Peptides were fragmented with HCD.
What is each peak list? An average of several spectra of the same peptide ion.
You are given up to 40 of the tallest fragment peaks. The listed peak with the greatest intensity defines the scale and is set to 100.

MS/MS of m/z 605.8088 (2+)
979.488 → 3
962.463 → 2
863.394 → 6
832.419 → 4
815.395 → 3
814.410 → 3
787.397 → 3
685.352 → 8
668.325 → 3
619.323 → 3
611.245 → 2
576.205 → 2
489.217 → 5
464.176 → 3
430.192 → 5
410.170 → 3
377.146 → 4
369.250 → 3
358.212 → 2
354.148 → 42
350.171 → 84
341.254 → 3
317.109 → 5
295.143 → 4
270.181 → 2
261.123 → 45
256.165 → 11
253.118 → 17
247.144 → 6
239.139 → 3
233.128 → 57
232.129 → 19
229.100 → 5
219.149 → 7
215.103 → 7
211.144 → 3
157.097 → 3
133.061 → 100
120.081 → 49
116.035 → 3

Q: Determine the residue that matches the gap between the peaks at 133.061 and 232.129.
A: The residue mass of valine (V) is 99.068, which matches the gap of 99.068.

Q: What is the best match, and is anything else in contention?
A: VGVLSNDFFVN (prob. 0.99)

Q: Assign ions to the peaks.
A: {"y1": 133.061, "immonium F": 120.081, "y2": 232.129, "b3": 256.165, "b7": 685.352, "int FV-CO": 219.149, "y2-NH3": 215.103, "int FV": 247.144, "int SND": 317.109, "int LSND": 430.192, "b8": 832.419, "int NDF": 377.146, "int FF": 295.143, "int DFF": 410.170, "b7-NH3": 668.325, "y1-NH3": 116.035, "int SNDF": 464.176, "b4": 369.250, "b8-NH3": 815.395, "b2": 157.097, "a4": 341.254, "b9": 979.488, "b8-H2O": 814.410, "int GVL": 270.181, "b9-NH3": 962.463}

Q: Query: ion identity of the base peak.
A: The ion observed at m/z 133.061 is y1. It represents the last residue (N), charge 1+.